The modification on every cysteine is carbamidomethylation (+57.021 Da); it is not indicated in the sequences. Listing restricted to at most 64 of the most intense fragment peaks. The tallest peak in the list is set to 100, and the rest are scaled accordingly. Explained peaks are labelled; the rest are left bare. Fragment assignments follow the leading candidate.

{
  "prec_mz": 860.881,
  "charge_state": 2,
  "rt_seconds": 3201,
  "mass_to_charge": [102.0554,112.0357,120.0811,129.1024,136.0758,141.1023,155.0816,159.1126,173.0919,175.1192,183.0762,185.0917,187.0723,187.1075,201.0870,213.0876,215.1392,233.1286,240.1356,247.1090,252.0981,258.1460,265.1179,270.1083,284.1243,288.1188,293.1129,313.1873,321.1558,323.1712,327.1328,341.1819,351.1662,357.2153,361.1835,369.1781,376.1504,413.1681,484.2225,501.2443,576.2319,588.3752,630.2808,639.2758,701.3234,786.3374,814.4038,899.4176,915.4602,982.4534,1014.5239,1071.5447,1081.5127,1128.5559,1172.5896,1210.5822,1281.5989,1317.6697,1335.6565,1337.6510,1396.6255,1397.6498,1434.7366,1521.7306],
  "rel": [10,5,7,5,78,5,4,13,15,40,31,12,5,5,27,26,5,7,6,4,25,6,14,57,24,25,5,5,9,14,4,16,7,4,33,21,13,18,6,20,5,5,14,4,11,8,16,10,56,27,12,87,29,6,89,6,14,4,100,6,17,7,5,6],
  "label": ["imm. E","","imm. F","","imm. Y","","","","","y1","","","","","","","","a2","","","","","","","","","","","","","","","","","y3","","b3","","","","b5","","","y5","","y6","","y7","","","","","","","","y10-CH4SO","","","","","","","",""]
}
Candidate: YPDAEVM(ox)IFYDGER - secure
Elemental formula: C77H109N17O26S
Monoisotopic mass: 1719.7450 Da
Explained intensity: 19%
Protein match: Uncharacterized protein (TPE_0042, S5ZR86)
Position in protein: 275-288
Observed mass: 1719.747 Da
Order taken from the database: Y1-D3, A4-E5, V6-M7, Y10-D11, G12-E13
Probable second peptide in the scan: EASVYTGVTLAEYYR, charge 2, m/z 861.42; its peaks: 201.09 [b2], 288.12 [b3], 501.24 [y3], 701.32 [y5], 915.46 [y7], 1014.52 [y8], 1071.54 [y9], 1172.59 [y10], 1335.66 [y11], 1434.74 [y12]

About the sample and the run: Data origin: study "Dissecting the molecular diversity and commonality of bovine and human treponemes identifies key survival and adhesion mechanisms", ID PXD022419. The sample: organism: Treponema pedis; material: cell pellet. Peptides were produced with trypsin as the protease. Source instrument: Q Exactive.